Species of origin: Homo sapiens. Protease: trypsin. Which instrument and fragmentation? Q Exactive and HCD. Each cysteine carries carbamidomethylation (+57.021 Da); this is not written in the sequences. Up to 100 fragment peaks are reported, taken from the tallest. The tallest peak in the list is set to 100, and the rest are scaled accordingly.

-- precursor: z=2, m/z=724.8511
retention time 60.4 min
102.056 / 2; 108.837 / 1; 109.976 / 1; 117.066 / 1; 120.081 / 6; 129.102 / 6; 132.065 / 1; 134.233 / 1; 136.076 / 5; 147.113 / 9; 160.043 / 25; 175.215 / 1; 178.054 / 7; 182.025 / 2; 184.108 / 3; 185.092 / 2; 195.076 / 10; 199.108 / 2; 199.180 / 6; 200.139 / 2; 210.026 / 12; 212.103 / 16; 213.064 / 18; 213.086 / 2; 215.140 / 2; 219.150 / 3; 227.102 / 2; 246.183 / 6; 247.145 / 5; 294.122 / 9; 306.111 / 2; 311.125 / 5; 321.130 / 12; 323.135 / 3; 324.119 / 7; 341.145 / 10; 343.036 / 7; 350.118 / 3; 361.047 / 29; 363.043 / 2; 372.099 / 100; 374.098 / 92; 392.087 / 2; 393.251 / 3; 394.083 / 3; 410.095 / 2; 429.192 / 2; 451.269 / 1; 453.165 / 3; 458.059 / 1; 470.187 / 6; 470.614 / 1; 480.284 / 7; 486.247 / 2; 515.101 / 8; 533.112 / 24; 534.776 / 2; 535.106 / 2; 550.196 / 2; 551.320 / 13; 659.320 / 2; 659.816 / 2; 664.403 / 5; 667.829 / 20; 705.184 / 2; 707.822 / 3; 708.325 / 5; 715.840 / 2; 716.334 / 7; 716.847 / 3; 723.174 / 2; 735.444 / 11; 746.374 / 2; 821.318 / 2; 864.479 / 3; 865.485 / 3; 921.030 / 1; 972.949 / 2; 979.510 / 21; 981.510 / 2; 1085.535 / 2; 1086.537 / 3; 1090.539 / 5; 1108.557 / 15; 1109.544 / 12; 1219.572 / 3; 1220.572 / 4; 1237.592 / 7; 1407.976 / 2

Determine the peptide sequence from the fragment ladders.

The 2+ precursor ion, m/z 724.8511, has neutral mass 1447.688 Da.

Reading the y ions from the C-terminus, with water plus a proton (19.018) as the start:
y1 147.113: +128.095 = K
y2 246.183: +99.070 = V
y3 393.251: +147.068 = F
y4 480.284: +87.033 = S
y5 551.320: +71.036 = A
y6 664.403: +113.083 = L/I
y7 735.444: +71.041 = A
y8 864.479: +129.035 = E
y9 979.510: +115.031 = tentatively D
y10 1108.557: +129.047 = E
y11 1237.592: +129.035 = E
Remaining mass between the last y ion and MH+: 211.10 = perhaps N + P (order unknown)

b ladder as read from the N-terminus, with a proton (1.007) as the base:
b2 212.103: +211.096 = perhaps N + P (order unknown)
b3 341.145: +129.042 = E
b4 470.187: +129.042 = E

The steps fix [211.096]EE[115.031]EALASFVK, where a mass stands for residues that they leave open. Leu and Ile weigh the same, so both are written L.

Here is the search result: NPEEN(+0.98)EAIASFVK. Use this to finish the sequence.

NP weighs 211.096, for the gap of 211.096.
N(+0.98) weighs 115.027, for the gap of 115.031.
The whole peptide comes to 1447.683 Da, against 1447.688 measured.

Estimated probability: 0.99
Explained peaks: 147.113 -> y1, 246.183 -> y2, 393.251 -> y3, 480.284 -> y4, 551.320 -> y5, 664.403 -> y6, 735.444 -> y7, 864.479 -> y8, 979.510 -> y9, 1108.557 -> y10, 1237.592 -> y11, 667.829 -> y12^2+, 212.103 -> b2, 341.145 -> b3, 470.187 -> b4, 129.102 -> y1-H2O, 1090.539 -> y10-H2O, 1219.572 -> y11-H2O, 1220.572 -> y11-NH3, 659.320 -> y12-NH3^2+, 195.076 -> b2-NH3, 323.135 -> b3-H2O, 324.119 -> b3-NH3, 453.165 -> b4-NH3, 184.108 -> a2, 715.840 -> parent-H2O^2+, 716.334 -> parent-NH3^2+, 102.056 -> imm(E), 120.081 -> imm(F), 659.816 -> y12-NH3^2+ iso1